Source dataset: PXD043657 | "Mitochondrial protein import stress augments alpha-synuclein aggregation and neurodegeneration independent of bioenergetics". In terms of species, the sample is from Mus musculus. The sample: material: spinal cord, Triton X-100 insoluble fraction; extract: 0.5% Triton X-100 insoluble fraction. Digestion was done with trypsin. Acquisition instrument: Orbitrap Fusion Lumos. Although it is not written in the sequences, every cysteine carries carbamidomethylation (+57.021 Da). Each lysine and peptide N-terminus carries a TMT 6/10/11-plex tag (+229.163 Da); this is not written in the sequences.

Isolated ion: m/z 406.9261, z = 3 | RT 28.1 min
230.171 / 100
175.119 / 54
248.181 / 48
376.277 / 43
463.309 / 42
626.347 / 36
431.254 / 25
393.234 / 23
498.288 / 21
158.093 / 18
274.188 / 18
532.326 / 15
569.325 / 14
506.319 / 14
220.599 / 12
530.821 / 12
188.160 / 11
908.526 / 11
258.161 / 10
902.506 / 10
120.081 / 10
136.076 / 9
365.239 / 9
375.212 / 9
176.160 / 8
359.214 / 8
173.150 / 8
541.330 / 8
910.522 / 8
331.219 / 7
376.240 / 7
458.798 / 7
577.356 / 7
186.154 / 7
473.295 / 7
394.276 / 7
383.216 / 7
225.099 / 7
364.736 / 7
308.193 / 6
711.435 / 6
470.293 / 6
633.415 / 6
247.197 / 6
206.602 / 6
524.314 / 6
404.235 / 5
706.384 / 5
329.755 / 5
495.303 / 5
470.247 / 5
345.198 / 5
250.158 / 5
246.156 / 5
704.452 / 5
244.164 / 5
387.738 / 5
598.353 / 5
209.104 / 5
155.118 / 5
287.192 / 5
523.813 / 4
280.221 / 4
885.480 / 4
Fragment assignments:
* 376.28 = y1
* 463.31 = y2
* 633.42 = y4
* 704.45 = y5
* 359.21 = b1
* 258.16 = b2++
* 498.29 = b2-NH3
* 569.33 = b3-NH3
* 626.35 = b4-NH3
* 331.22 = a1
* 230.17 = intact tag
Putative peptide: ERAGLSK - 98%
Modifications: only the fixed ones
Elemental formula: C47[13C]8H97N13[15N]2O15
Calculated monoisotopic mass: 1217.7498 Da
Error: +5.5 ppm
Intensity explained: 36%
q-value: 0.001
Source protein: Mitochondrial import receptor subunit TOM20 homolog (Tomm20, Q9DCC8)
Residues: 50-56
Species: Mus musculus